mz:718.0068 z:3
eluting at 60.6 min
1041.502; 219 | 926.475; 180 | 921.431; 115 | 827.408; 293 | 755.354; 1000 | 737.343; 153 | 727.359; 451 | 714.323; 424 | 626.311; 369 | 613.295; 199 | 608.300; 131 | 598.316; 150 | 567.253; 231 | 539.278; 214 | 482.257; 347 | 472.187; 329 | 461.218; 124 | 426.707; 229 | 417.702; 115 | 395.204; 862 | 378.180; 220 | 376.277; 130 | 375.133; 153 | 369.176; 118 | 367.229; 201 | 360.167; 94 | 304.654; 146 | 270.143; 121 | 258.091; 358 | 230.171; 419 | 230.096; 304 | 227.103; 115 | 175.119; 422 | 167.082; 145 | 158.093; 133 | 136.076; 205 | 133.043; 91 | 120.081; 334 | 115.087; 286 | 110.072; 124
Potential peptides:
* [+229.1629]-HDGSEPC[+57.0215]VDVLFGDGYR (confidence 0.99)
Mods: a TMT 6/10/11-plex tag on the N-terminus and carbamidomethylation on C7 | Share of listed intensity explained: 89% | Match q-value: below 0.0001 | Protein: Large ribosomal subunit protein mL53 (Mrpl53, Q9D1H8) | Residues: 57-73 | Precursor neutral mass: 2150.999 Da | Order not fixed by the main ion series: C7-V8, G13-D14, G15-Y16
Identified fragments: b5 (755.354), y3 (395.204), a5 (727.359), y6 (714.323), y1 (175.119), cleaved tag (230.171), b4 (626.311), PC[+57.0215] internal (258.091), b2 (482.257), Imm-F (120.081), PC[+57.0215]VD internal (472.187), PC[+57.0215]-28 internal (230.096), y7 (827.408), y5 (567.253), b6^2+ (426.707), b5^2+ (378.180), y9 (1041.502), b3 (539.278), Imm-Y (136.076), b1 (367.229), y8 (926.475), C[+57.0215]VD internal (375.133), b5-18 (737.343), a4 (598.316), b4-18^2+ (304.654), y1-17 (158.093), b4-18 (608.300), Imm-H (110.072), b3^2+ (270.143), b5-18^2+ (369.176), EP internal (227.103), b6-18^2+ (417.702), Imm-C(cam) (133.043)

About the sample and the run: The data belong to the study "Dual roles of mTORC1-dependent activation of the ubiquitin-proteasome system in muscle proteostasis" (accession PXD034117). The sample was taken from Mus musculus. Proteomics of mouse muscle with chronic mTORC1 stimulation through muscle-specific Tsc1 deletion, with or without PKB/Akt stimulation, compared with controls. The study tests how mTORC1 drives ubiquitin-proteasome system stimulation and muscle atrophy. Experimental condition: material: skeletal muscle. Digestion was done with trypsin. The instrument was Q Exactive HF.